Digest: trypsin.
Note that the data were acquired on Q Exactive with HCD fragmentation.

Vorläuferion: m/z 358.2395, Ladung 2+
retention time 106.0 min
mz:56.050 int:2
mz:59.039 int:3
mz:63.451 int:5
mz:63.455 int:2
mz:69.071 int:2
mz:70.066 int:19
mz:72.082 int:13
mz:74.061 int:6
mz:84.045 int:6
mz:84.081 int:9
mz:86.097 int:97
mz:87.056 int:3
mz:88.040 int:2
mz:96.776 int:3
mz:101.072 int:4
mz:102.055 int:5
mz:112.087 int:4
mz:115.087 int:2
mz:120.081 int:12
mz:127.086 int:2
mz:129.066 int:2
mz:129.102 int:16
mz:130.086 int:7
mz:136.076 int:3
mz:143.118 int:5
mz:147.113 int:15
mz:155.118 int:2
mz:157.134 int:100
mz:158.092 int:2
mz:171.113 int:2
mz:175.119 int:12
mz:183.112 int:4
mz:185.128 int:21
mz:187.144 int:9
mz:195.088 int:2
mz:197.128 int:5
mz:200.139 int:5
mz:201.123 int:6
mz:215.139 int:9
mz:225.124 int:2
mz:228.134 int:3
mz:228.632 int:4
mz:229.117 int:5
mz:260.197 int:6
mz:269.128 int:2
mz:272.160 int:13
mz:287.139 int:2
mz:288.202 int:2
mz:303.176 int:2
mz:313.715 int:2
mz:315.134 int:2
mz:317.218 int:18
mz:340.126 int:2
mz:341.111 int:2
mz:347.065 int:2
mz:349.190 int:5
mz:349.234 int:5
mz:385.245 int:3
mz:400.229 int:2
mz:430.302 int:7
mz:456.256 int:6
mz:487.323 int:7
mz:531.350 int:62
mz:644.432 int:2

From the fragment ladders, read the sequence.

Precursor m/z 358.2395 at 2+ works out to 714.464 Da neutral mass.

y ladder (C-terminus first), start = water + proton (19.018):
y1 147.113: +128.095 = K
y2 260.197: +113.084 = L/I
y3 317.218: +57.021 = G
y4 430.302: +113.084 = L/I
y5 531.350: +101.048 = T
y6 644.432: +113.082 = L/I
What remains between the final y ion and the whole peptide (MH+)? 71.04 = A

The peptide comes out as AITLGLK, calculated mass 714.464 Da. The ladders do not distinguish L from I.

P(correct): 0.99
Assignments: y1 at 147.113; y2 at 260.197; y3 at 317.218; y4 at 430.302; y5 at 531.350; y6 at 644.432; b2 at 185.128; y1-H2O at 129.102; y1-NH3 at 130.086; y6-H2O^2 at 313.715; a2 at 157.134; parent-H2O^2 at 349.234; int. LG-CO at 143.118; int. LG at 171.113; int. IT-CO at 187.144; int. IT-H2O at 197.128; int. IT at 215.139; int. TLG at 272.160; int. ITLG at 385.245; immonium T at 74.061; immonium K-NH3 at 84.081; immonium L/I at 86.097